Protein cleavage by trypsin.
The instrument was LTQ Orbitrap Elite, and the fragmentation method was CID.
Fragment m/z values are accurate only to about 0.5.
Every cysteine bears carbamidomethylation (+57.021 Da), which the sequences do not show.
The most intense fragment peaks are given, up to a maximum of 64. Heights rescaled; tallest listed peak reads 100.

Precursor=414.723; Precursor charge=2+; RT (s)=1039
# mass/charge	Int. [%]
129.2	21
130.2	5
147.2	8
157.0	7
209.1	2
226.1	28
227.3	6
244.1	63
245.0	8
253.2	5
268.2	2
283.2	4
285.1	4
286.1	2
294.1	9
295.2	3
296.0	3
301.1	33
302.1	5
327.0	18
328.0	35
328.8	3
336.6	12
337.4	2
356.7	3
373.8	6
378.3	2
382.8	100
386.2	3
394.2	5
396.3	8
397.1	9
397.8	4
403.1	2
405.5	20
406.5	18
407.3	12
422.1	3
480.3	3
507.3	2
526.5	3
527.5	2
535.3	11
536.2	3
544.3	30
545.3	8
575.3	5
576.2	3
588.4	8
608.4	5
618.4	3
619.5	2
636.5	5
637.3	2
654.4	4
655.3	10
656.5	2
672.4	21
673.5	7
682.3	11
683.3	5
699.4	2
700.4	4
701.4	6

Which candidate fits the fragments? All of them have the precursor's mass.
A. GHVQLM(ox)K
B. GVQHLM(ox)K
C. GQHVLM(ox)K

GVQHLM(ox)K, listed as B.

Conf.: 99%
Explained peaks: {"a2 or y1-H2O": 129.2, "y1": 147.2, "b2": 157.0, "b3": 285.1, "y2": 294.1, "y5²⁺": 336.6, "a4": 394.2, "prec-H2O²⁺": 405.5, "b4": 422.1, "a5": 507.3, "b5": 535.3, "b5+i": 536.2, "y4": 544.3, "y4+i": 545.3, "y5-NH3": 655.3, "y5-NH3+i": 656.5, "y5": 672.4, "y5+i": 673.5, "b6": 682.3, "b6+i": 683.3}